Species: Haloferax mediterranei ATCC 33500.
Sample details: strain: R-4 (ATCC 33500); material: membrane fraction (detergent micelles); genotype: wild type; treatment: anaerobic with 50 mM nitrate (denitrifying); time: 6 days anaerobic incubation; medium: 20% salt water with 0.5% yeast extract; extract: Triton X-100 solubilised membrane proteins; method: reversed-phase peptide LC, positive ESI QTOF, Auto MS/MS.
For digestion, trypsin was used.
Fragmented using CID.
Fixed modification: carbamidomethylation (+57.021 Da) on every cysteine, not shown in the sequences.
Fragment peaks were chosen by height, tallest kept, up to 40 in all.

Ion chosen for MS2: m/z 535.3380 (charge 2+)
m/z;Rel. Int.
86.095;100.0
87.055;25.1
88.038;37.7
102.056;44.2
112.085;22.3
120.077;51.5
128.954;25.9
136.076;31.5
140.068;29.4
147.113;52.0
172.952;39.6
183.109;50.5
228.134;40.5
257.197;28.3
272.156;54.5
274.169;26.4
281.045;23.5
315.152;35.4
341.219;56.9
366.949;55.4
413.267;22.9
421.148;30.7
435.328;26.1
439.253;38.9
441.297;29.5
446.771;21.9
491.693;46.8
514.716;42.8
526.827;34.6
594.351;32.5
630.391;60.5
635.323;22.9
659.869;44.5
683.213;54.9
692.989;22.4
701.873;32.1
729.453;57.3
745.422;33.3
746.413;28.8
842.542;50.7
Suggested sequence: NLLVSLLAAR (prob. 0.90)
Modifications: none | Formula: C48H88N14O13 | Precursor error: -3.8 ppm | Intensity explained: 30% | Backbone bonds with an ion: 3 of 9 | From protein: Potassium transporter TrkA (trkA, I3R3G4) | Organism: Haloferax mediterranei | Residues whose order the peaks leave open: N1-L2, S5-R10
Assigned peaks: y6+ 630.391 | y7+ 729.453 | y8+ 842.542 | b2+ 228.134 | b3+ 341.219 | y8-NH3++ 413.267 | a1+ 87.055 | precursor-NH3++ 526.827 | Imm-L/I 86.095 | Imm-R-NH3 112.085